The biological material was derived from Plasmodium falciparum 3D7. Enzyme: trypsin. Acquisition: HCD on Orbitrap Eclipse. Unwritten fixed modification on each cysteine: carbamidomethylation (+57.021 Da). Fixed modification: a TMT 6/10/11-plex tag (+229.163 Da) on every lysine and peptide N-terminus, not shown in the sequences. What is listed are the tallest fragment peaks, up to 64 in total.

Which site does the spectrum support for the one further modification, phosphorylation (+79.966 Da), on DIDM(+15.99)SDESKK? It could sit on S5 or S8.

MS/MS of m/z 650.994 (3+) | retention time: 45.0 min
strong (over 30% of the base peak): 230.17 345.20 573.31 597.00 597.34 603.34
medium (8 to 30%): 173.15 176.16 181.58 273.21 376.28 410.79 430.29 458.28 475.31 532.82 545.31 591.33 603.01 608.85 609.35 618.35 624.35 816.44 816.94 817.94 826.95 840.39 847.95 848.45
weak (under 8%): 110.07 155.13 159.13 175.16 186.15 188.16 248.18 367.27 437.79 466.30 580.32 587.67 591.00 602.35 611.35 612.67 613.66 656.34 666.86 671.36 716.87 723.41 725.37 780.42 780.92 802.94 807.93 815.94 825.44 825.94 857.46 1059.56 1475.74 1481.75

DIDM(+15.99)S(+79.97)DESKK, modified at S5. The fragment evidence, y3++ at 410.79, y4++ at 475.31 and y5++ at 532.82, agrees with S5 but not with S8.

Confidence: confident
Matched peaks: 376.28 y1 +K | 367.27 y2++ +K | 410.79 y3++ +S | 475.31 y4++ +E | 532.82 y5++ +D | 345.20 b1 +D | 458.28 b2 +I | 573.31 b3 +D | 466.30 y4-H2O++ | 656.34 b4-CH4SO | 430.29 a2 | 545.31 a3 | 230.17 cleaved tag